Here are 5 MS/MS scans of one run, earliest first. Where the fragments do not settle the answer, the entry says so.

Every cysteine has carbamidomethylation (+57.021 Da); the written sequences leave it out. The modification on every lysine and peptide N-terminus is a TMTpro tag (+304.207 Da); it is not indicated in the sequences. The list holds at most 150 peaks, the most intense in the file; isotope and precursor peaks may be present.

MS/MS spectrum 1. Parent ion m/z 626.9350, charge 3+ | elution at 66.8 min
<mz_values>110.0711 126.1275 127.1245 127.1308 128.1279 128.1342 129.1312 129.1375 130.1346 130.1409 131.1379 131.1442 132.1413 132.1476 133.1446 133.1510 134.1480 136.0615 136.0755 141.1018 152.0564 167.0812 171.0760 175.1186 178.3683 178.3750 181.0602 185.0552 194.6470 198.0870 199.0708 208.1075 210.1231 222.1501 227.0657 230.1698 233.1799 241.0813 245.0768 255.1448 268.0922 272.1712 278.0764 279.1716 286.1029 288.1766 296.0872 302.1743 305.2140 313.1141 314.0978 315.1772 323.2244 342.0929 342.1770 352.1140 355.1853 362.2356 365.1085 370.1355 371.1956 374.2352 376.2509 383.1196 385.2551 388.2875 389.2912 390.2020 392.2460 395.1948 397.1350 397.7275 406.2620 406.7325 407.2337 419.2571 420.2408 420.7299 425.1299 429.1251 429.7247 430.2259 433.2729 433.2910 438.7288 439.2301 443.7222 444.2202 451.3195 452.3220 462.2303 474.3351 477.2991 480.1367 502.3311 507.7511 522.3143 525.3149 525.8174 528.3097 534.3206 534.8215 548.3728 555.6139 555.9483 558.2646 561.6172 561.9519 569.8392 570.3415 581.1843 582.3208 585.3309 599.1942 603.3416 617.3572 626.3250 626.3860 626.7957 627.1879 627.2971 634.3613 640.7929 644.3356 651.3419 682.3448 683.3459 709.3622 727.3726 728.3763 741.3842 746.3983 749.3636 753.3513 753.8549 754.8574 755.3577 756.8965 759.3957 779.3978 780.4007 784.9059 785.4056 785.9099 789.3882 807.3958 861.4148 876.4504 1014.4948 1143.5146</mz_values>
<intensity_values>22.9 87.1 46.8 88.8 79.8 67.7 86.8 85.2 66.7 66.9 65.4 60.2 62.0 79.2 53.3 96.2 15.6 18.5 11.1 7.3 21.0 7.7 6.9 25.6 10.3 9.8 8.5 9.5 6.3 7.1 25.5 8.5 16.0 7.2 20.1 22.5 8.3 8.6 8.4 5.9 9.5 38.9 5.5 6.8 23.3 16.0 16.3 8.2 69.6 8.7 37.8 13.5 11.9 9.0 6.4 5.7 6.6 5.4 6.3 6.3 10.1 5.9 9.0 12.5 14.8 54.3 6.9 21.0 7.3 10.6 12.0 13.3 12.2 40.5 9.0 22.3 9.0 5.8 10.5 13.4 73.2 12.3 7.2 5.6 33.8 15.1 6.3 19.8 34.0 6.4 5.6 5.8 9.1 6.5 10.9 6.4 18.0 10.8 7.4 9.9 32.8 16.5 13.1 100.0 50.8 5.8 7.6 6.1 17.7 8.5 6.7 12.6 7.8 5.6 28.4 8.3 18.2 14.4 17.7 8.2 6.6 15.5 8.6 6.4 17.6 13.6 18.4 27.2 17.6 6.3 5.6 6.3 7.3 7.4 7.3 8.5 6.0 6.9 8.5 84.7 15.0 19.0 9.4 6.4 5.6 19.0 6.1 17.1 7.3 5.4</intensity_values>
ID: NYS(ph)SS(ph)PPCHLPR
P(correct): 0.65
Alternatives: NYSS(ph)S(ph)PPCHLPR, 0.25; NYS(ph)S(ph)SPPCHLPR, 0.10
Labelled peaks (top candidate):
- 110.0711: immonium H
- 126.1275: reporter ion
- 127.1245: reporter ion
- 127.1308: reporter ion
- 128.1279: reporter ion
- 128.1342: reporter ion
- 129.1312: reporter ion
- 129.1375: reporter ion
- 130.1346: reporter ion
- 130.1409: reporter ion
- 131.1379: reporter ion
- 131.1442: reporter ion
- 132.1413: reporter ion
- 132.1476: reporter ion
- 133.1446: reporter ion
- 133.1510: reporter ion
- 134.1480: reporter ion
- 136.0755: immonium Y
- 175.1186: y1
- 255.1448: y2-NH3
- 272.1712: y2
- 305.2140: intact tag
- 385.2551: y3
- 390.2020: y6++
- 419.2571: b1
- 438.7288: y7++
- 439.2301: y7++ 13C
- 522.3143: y4
- 582.3208: b2
- 651.3419: b3-H3PO4
- 682.3448: y5
- 779.3978: y6
- 780.4007: y6 13C
- 876.4504: y7

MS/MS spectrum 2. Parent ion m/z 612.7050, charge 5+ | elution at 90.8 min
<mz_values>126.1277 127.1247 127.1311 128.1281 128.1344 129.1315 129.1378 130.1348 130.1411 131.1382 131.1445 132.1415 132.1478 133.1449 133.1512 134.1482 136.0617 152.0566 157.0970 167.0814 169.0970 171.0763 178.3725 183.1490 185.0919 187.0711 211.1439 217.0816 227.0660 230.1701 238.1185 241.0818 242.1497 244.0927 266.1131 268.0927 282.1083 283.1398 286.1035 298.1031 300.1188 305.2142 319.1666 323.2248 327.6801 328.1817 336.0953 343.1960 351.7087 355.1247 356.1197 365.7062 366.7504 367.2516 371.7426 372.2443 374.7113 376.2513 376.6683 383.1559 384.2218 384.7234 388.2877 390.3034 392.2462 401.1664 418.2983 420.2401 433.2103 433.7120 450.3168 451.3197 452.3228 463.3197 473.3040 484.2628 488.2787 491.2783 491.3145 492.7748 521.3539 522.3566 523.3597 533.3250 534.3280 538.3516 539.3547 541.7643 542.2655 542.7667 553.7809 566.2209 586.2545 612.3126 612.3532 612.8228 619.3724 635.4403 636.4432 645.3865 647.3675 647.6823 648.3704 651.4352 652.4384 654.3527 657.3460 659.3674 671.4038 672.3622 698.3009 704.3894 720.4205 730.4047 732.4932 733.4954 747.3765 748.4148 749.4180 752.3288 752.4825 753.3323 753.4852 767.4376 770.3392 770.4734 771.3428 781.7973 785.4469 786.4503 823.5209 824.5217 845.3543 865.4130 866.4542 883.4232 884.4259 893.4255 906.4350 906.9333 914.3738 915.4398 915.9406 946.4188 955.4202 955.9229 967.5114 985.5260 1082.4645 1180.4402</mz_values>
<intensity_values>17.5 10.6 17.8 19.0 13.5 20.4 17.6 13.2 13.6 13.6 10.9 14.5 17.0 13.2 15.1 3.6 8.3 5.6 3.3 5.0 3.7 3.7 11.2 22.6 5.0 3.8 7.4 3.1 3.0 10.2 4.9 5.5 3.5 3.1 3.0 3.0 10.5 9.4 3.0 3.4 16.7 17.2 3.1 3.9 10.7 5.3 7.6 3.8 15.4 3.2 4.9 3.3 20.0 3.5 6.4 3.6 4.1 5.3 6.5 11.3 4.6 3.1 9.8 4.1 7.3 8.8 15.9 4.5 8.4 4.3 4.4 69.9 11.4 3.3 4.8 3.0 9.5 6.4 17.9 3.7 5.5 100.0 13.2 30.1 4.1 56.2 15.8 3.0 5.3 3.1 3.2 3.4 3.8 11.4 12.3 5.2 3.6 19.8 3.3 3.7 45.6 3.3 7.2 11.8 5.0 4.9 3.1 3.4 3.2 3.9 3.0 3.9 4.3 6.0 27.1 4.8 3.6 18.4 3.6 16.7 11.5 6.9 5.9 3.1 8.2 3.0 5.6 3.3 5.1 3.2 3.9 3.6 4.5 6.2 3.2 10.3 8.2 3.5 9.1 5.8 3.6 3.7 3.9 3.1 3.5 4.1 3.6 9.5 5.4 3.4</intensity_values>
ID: LDNTPAS(ph)PPRSPT(ph)EPSDTPIAK
P(correct): 0.35
Alternatives: LDNTPAS(ph)PPRS(ph)PTEPSDTPIAK, 0.20; LDNTPASPPRS(ph)PT(ph)EPSDTPIAK, 0.10; LDNTPAS(ph)PPRSPTEPSDT(ph)PIAK, 0.10
Labelled peaks (top candidate):
- 126.1277: reporter ion
- 127.1247: reporter ion
- 127.1311: reporter ion
- 128.1281: reporter ion
- 128.1344: reporter ion
- 129.1315: reporter ion
- 129.1378: reporter ion
- 130.1348: reporter ion
- 130.1411: reporter ion
- 131.1382: reporter ion
- 131.1445: reporter ion
- 132.1415: reporter ion
- 132.1478: reporter ion
- 133.1449: reporter ion
- 133.1512: reporter ion
- 134.1482: reporter ion
- 157.0970: int(SP-CO)
- 167.0814: int(SP-H2O)
- 169.0970: int(PA)
- 183.1490: int(PI-CO)
- 185.0919: int(SP)
- 211.1439: int(PI)
- 217.0816: int(DT)
- 282.1083: int(PSD-H2O)
- 300.1188: int(PSD)
- 305.2142: intact tag
- 336.0953: int(PAS(ph))
- 366.7504: y4++
- 367.2516: y4++ 13C
- 390.3034: a1
- 401.1664: int(PSDT)
- 418.2983: b1
- 451.3197: y1
- 452.3228: y1 13C
- 522.3566: y2
- 523.3597: y2 13C
- 533.3250: b2
- 534.3280: b2 13C
- 619.3724: a3
- 635.4403: y3
- 636.4432: y3 13C
- 647.3675: b3
- 648.3704: b3 13C
- 720.4205: a4
- 730.4047: b4-H2O
- 732.4932: y4
- 733.4954: y4 13C
- 748.4148: b4
- 749.4180: b4 13C
- 915.4398: b14-H3PO4++
- 915.9406: b14-H3PO4++ 13C
- 955.4202: b14-H2O++
- 955.9229: b14-H2O++ 13C
- 985.5260: b7-H3PO4

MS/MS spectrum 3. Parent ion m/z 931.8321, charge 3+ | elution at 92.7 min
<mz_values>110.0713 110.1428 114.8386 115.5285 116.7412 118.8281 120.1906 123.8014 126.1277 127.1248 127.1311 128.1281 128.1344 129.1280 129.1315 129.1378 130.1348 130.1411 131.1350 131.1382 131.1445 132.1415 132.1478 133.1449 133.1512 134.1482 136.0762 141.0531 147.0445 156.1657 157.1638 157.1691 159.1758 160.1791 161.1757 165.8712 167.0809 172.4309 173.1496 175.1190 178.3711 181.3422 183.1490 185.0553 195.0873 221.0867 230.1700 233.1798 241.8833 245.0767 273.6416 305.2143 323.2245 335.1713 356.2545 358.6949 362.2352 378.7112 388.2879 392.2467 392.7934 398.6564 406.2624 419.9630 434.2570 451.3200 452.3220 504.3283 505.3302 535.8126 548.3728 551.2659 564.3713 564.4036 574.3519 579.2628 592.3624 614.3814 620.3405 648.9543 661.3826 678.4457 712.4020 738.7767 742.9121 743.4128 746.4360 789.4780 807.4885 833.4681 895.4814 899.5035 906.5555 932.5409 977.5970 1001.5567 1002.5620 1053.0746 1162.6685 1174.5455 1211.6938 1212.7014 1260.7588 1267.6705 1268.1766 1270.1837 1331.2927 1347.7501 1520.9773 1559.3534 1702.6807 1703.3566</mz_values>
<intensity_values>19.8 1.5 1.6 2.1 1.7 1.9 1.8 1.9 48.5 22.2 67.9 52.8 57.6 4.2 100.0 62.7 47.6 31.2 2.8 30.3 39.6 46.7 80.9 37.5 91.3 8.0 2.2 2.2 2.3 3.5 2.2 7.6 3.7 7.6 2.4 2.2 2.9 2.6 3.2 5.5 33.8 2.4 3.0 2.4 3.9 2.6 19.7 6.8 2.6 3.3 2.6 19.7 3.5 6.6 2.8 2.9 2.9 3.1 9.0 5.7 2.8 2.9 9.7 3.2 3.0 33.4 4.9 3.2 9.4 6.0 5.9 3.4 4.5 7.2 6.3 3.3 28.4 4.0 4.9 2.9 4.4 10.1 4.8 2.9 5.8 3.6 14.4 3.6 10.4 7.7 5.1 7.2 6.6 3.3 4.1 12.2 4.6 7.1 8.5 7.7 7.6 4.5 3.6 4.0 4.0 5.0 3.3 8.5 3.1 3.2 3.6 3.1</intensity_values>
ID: TVSPGSVS(ph)PIHGQGQAVENLK
P(correct): 0.99
Modifications: phosphorylation on S8 | Theoretical neutral mass: 2792.4719 Da | Explained intensity: 79%
Labelled peaks:
- 110.0713: immonium H
- 126.1277: reporter ion
- 127.1248: reporter ion
- 127.1311: reporter ion
- 128.1281: reporter ion
- 128.1344: reporter ion
- 129.1280: reporter ion
- 129.1315: reporter ion
- 129.1378: reporter ion
- 130.1348: reporter ion
- 130.1411: reporter ion
- 131.1350: reporter ion
- 131.1382: reporter ion
- 131.1445: reporter ion
- 132.1415: reporter ion
- 132.1478: reporter ion
- 133.1449: reporter ion
- 133.1512: reporter ion
- 134.1482: reporter ion
- 195.0873: int(HG)
- 305.2143: intact tag
- 406.2624: b1
- 451.3200: y1
- 452.3220: y1 13C
- 505.3302: b2
- 564.3713: a3
- 564.4036: y2
- 574.3519: b3-H2O
- 592.3624: b3
- 678.4457: y3
- 742.9121: y11++
- 743.4128: y11++ 13C
- 746.4360: b5
- 789.4780: y4-H2O
- 807.4885: y4
- 833.4681: b6
- 895.4814: b16-H3PO4++
- 906.5555: y5
- 977.5970: y6
- 1001.5567: b8-H3PO4
- 1002.5620: b8-H3PO4 13C
- 1162.6685: y8
- 1211.6938: b10-H3PO4
- 1212.7014: b10-H3PO4 13C
- 1347.7501: y10

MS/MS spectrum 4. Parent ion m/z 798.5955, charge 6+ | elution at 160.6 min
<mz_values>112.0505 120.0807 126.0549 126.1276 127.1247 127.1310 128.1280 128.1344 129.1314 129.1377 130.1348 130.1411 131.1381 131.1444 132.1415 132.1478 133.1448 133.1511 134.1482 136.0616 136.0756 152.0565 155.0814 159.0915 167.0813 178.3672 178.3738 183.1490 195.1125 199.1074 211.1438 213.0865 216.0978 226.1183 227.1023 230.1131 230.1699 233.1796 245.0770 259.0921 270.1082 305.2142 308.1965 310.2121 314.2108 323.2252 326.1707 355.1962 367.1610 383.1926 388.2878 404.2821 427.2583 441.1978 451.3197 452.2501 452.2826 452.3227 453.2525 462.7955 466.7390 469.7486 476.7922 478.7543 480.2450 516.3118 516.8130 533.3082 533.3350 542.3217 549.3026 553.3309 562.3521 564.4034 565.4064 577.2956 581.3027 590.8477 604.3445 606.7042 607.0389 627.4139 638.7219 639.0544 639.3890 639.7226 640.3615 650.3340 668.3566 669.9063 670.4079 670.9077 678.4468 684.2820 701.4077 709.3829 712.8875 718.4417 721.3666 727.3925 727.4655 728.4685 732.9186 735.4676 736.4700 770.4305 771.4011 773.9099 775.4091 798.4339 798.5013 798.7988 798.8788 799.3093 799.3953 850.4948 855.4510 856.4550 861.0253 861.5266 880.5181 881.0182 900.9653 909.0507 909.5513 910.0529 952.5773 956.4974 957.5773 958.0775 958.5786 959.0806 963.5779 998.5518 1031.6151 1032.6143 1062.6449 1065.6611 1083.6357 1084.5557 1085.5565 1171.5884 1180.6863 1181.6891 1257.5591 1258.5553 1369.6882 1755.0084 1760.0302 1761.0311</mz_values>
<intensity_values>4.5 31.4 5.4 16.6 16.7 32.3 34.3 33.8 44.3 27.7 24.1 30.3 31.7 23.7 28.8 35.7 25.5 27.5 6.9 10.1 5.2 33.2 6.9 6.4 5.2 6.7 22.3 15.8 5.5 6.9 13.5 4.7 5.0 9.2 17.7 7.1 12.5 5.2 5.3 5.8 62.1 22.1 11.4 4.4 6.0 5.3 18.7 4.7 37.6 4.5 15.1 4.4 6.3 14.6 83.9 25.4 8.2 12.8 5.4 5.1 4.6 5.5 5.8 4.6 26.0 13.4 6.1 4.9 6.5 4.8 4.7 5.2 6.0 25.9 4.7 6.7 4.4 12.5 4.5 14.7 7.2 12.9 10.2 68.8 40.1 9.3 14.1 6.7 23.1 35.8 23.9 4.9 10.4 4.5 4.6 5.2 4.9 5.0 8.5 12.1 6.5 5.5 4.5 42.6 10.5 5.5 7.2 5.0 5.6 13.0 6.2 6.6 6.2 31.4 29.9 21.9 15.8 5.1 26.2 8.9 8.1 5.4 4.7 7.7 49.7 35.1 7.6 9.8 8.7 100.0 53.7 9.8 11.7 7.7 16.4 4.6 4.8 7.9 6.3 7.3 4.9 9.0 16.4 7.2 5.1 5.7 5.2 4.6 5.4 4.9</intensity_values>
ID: FTSSQTQSPTPPKPPS(ph)PSFELGLSNFPPLPGAAGNLK
P(correct): 0.60
Alternatives: FTSSQTQSPTPPKPPSPS(ph)FELGLSNFPPLPGAAGNLK, 0.15; FTSSQTQSPTPPKPPSPSFELGLS(ph)NFPPLPGAAGNLK, 0.15
Labelled peaks (top candidate):
- 120.0807: immonium F
- 126.1276: reporter ion
- 127.1247: reporter ion
- 127.1310: reporter ion
- 128.1280: reporter ion
- 128.1344: reporter ion
- 129.1314: reporter ion
- 129.1377: reporter ion
- 130.1348: reporter ion
- 130.1411: reporter ion
- 131.1381: reporter ion
- 131.1444: reporter ion
- 132.1415: reporter ion
- 132.1478: reporter ion
- 133.1448: reporter ion
- 133.1511: reporter ion
- 134.1482: reporter ion
- 226.1183: int(PGA)
- 305.2142: intact tag
- 308.1965: int(PPL)
- 383.1926: int(SPTP)
- 451.3197: y1
- 452.2826: b1
- 452.3227: y1 13C
- 516.3118: y8++
- 516.8130: y8++ 13C
- 533.3082: int(PPLPGA)
- 553.3309: b2
- 564.4034: y2
- 565.4064: y2 13C
- 627.4139: int(PPK)
- 640.3615: b3
- 669.9063: y11++
- 670.4079: y11++ 13C
- 670.9077: y11++ 13C2
- 678.4468: y3
- 709.3829: b4-H2O
- 718.4417: y4-NH3
- 727.3925: b4
- 735.4676: y4
- 736.4700: y4 13C
- 855.4510: b5
- 856.4550: b5 13C
- 956.4974: b6
- 998.5518: b13++
- 1031.6151: y8
- 1032.6143: y8 13C
- 1084.5557: b7
- 1085.5565: b7 13C
- 1171.5884: b8
- 1369.6882: b10

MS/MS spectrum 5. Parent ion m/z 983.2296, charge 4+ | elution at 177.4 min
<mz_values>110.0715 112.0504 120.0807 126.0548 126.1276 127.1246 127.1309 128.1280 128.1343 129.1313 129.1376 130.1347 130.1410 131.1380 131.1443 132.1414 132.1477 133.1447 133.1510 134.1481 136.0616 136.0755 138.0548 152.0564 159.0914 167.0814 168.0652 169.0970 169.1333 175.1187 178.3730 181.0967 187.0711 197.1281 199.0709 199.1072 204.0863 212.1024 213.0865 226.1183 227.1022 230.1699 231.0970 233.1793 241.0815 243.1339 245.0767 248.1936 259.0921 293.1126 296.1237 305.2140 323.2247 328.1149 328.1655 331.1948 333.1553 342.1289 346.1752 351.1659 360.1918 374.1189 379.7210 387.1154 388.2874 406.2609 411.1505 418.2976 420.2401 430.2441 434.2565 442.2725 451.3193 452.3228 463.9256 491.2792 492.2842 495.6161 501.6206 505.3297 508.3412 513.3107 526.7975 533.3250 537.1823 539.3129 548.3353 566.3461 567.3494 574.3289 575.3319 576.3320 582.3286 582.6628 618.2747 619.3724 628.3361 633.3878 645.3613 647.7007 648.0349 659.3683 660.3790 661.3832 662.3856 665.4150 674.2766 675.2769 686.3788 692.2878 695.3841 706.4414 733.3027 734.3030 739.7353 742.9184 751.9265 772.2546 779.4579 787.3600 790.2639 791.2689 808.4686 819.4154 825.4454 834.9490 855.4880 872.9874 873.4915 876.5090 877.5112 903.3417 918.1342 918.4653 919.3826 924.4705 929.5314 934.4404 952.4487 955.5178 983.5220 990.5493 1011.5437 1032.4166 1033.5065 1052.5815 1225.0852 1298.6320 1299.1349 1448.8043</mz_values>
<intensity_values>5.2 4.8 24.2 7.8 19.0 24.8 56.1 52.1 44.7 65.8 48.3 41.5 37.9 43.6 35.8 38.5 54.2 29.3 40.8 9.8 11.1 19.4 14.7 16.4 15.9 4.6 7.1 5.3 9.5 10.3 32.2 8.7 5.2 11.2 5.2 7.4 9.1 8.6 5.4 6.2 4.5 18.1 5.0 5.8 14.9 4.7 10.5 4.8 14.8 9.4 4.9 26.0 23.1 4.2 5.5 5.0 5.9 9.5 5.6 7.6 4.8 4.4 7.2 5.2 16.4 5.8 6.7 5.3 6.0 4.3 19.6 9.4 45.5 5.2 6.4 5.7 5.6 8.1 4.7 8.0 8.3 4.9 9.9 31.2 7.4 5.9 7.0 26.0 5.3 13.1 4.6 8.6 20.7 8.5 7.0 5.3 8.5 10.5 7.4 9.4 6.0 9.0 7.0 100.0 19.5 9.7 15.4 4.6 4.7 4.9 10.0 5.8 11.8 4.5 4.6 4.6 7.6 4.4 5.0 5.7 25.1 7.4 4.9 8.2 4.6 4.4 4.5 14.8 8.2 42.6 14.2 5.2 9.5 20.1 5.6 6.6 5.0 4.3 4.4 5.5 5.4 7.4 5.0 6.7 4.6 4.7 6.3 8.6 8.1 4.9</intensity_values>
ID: EVQPPSS(ph)PEDIPVYEEDWPTFLNPNVDK
P(correct): 0.55
Alternatives: EVQPPS(ph)SPEDIPVYEEDWPTFLNPNVDK, 0.25; EVQPPSSPEDIPVY(ph)EEDWPTFLNPNVDK, 0.10
Labelled peaks (top candidate):
- 120.0807: immonium F
- 126.1276: reporter ion
- 127.1246: reporter ion
- 127.1309: reporter ion
- 128.1280: reporter ion
- 128.1343: reporter ion
- 129.1313: reporter ion
- 129.1376: reporter ion
- 130.1347: reporter ion
- 130.1410: reporter ion
- 131.1380: reporter ion
- 131.1443: reporter ion
- 132.1414: reporter ion
- 132.1477: reporter ion
- 133.1447: reporter ion
- 133.1510: reporter ion
- 134.1481: reporter ion
- 136.0755: immonium Y
- 159.0914: immonium W
- 305.2140: intact tag
- 328.1655: int(PTF-H2O)
- 342.1289: int(PED)
- 346.1752: int(PTF)
- 360.1918: int(PVY)
- 374.1189: int(EED)
- 406.2609: a1
- 430.2441: y5-NH3++
- 434.2565: b1
- 451.3193: y1
- 452.3228: y1 13C
- 505.3297: a2
- 533.3250: b2
- 537.1823: int(YEED)
- 548.3353: y2-H2O
- 566.3461: y2
- 567.3494: y2 13C
- 618.2747: int(PVYEE)
- 633.3878: a3
- 661.3832: b3
- 662.3856: b3 13C
- 665.4150: y3
- 733.3027: int(PVYEED)
- 734.3030: int(PVYEED) 13C
- 779.4579: y4
- 855.4880: b5
- 876.5090: y5
- 877.5112: y5 13C
- 990.5493: y6
- 1011.5437: b7-H3PO4
- 1448.8043: y10

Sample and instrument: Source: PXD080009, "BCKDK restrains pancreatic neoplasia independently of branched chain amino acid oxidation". This one is from Mus musculus. Mouse pancreas tissue from a KRAS G12D PanIN model was analysed to study the role of BCKDK and BCKDH complex loss in pancreatic neoplasia. Phosphopeptides were enriched and quantified with TMT 16-plex labelling. Sample conditions: material: pancreas tissue; extract: phosphopeptide enrichment (Fe-NTA). For digestion, trypsin was used. Fragmentation by HCD; spectra measured on Orbitrap Fusion Lumos.